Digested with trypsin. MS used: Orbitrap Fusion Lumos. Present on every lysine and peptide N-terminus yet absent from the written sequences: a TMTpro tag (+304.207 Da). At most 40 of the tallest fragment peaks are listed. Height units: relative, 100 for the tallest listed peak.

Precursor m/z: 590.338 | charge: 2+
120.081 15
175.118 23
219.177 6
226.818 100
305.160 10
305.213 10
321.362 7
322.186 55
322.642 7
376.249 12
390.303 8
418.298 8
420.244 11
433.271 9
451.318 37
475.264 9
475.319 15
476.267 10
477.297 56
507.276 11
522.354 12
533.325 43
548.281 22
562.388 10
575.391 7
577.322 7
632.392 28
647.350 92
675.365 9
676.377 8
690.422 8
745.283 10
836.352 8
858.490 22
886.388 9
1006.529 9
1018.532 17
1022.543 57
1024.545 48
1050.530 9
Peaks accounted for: imm F = 120.081, y1 = 175.118, y2-NH3 = 305.160, whole tag = 305.213, y2 = 322.186, a1 = 390.303, b1 = 418.298, b2 = 533.325, y4 = 548.281, b3 = 632.392, y5 = 647.350, b5 = 858.490
Rank 1: IDVPEFR
Confidence in the match: 0.95
Next best: none in contention
Modified residues: only the fixed ones; Theoretical neutral mass: 1178.6620 Da; Intensity explained: 39%; Cleavages seen: 5 of 6; Neutral mass: 1178.661 Da